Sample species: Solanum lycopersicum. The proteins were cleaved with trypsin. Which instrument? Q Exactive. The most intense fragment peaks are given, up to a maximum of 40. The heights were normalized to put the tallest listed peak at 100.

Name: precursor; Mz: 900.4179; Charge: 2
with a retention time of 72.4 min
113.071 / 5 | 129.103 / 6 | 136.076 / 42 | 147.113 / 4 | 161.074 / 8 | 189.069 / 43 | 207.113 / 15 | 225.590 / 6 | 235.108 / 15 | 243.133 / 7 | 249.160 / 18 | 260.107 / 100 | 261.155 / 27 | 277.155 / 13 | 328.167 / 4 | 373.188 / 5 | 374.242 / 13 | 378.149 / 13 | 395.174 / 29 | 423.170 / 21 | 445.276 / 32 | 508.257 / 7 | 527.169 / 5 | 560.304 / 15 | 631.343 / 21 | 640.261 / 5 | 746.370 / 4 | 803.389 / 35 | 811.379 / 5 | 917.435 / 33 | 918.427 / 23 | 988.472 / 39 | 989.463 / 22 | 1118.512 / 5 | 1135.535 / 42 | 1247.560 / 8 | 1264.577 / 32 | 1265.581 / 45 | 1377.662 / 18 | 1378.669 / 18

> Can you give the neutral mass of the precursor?
It is 1798.821 Da, since (m/z − 1.00728) × 2 gives that value.

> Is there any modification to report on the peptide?
No modifications to list.

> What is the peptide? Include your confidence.
GMAYIEFANGDADALNK (99%)

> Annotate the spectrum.
  129.103 y1-H2O
  136.076 imm Y
  147.113 y1
  161.074 a2
  189.069 b2
  207.113 AY-CO internal
  235.108 AY internal
  243.133 IE internal
  249.160 YI-CO internal
  260.107 b3
  261.155 y2
  277.155 YI internal
  374.242 y3
  395.174 a4
  423.170 b4
  445.276 y4
  560.304 y5
  631.343 y6
  746.370 y7
  803.389 y8
  917.435 y9
  988.472 y10
  1118.512 y11-NH3
  1135.535 y11
  1247.560 y12-NH3
  1264.577 y12
  1265.581 y12 iso1
  1377.662 y13
  1378.669 y13 iso1

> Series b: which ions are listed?
b2, b3 and b4.

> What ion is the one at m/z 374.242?
At m/z 374.242 the ion is y3, which denotes the last 3 residues (LNK), charge 1+.

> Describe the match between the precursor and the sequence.
That is an error of +0.9 ppm, since the calculated m/z is 900.4171.